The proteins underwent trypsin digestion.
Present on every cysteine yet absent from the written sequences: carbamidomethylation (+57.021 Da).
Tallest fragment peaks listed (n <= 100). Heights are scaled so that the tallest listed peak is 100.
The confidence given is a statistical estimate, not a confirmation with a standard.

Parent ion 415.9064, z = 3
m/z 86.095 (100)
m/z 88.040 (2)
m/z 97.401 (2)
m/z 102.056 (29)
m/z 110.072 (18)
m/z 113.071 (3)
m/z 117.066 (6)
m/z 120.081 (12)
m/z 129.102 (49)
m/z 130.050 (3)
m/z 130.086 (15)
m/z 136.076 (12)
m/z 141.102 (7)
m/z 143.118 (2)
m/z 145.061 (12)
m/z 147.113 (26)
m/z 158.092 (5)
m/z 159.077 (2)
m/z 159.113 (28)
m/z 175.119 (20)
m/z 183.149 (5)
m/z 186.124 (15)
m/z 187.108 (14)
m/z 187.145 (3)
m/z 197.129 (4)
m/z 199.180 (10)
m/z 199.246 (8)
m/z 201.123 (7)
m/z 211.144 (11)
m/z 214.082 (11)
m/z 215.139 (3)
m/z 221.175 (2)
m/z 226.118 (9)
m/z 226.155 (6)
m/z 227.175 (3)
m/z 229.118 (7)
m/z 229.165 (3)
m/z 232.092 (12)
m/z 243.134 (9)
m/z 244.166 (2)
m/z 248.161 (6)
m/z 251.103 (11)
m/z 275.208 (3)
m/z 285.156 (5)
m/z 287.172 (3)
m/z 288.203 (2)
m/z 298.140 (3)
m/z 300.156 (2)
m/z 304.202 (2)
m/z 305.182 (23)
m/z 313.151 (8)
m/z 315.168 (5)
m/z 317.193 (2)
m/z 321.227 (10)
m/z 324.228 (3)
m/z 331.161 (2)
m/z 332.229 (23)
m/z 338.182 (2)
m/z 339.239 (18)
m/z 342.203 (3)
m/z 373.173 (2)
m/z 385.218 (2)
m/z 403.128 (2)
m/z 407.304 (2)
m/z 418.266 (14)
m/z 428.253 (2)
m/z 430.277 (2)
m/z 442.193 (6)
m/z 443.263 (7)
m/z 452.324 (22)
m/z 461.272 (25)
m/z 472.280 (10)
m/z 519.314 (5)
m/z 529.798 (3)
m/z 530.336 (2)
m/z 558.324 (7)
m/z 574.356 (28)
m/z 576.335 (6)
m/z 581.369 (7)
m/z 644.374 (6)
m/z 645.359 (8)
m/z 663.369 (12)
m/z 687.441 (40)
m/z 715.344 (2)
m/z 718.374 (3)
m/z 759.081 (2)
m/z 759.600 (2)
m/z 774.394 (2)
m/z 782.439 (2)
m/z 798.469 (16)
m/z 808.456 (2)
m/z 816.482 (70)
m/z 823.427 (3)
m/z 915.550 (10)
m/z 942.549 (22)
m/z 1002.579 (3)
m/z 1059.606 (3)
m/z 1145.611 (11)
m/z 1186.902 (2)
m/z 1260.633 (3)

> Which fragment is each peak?
86.095 (imm(L/I)) | 102.056 (imm(E)) | 117.066 (internal SG-CO) | 129.102 (y1-H2O) | 130.086 (y1-NH3) | 145.061 (internal SG) | 147.113 (y1) | 159.113 (a2) | 186.124 (internal GK) | 187.108 (b2) | 199.180 (internal LL-CO) | 201.123 (internal VE-CO) | 214.082 (internal SGS-H2O) | 215.139 (internal EL-CO) | 226.118 (b3-H2O) | 227.175 (internal LL) | 229.118 (internal VE) | 232.092 (internal SGS) | 243.134 (internal EL) | 275.208 (y2) | 300.156 (internal LEG) | 313.151 (b4-H2O) | 315.168 (internal EGK) | 331.161 (b4) | 332.229 (y3) | 342.203 (internal VEL) | 373.173 (internal GSVE) | 428.253 (internal LEGK) | 443.263 (y4-H2O) | 461.272 (y4) | 574.356 (y5) | 687.441 (y6) | 798.469 (y7-H2O) | 816.482 (y7) | 915.550 (y8) | 1002.579 (y9) | 1059.606 (y10)

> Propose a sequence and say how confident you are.
VSGSVELLEGKK (prob. 99%)

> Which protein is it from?
Uncharacterized protein (A0A5K4EAW1), residues 523 to 534 (other genes whose proteins hold it: 1).